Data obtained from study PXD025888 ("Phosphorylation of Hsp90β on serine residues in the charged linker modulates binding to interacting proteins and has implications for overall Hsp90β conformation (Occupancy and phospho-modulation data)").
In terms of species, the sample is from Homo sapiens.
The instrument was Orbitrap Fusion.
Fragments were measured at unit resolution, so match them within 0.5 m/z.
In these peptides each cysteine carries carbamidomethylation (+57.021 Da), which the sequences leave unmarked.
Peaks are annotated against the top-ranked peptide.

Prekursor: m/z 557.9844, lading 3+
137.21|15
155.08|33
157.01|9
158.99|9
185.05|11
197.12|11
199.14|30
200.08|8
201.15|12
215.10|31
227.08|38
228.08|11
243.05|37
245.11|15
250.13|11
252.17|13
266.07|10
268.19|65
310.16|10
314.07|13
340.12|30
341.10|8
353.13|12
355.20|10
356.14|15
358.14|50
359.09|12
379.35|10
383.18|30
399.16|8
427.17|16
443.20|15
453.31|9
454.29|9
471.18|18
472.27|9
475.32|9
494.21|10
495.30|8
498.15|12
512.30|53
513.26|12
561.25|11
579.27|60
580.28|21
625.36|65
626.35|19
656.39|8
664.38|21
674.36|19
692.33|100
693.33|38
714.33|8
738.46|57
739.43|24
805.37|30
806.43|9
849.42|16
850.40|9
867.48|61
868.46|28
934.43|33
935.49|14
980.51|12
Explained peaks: y_1 = 155.08, b_2 = 266.07, y_2 = 268.19, b_3 = 353.13, y_3 = 383.18, y_4-H2O = 494.21, y_4 = 512.30, y_4 13C = 513.26, b_5-H2O = 561.25, b_5 = 579.27, b_5 13C = 580.28, y_5 = 625.36, y_5 13C = 626.35, a_6 = 664.38, b_6-H2O = 674.36, b_6 = 692.33, b_6 13C = 693.33, y_6 = 738.46, y_6 13C = 739.43, b_7 = 805.37, b_7 13C = 806.43, y_7 = 867.48, y_7 13C = 868.46, b_8 = 934.43, b_8 13C = 935.49, y_8 = 980.51
Best match: K[Label:13C(6)15N(2)]ESPELLELIEDLK[Label:13C(6)15N(2)]
Reliability: 99%
Elemental formula: C62[13C]12H126N12[15N]4O26 | Mass error: +0.0 ppm | Explained intensity: 60% | Cleavages seen: 11 of 13 | Taxon: Homo sapiens | Precursor neutral mass: 1670.931 Da | Residues whose order the peaks leave open: K1-E2, P4-E5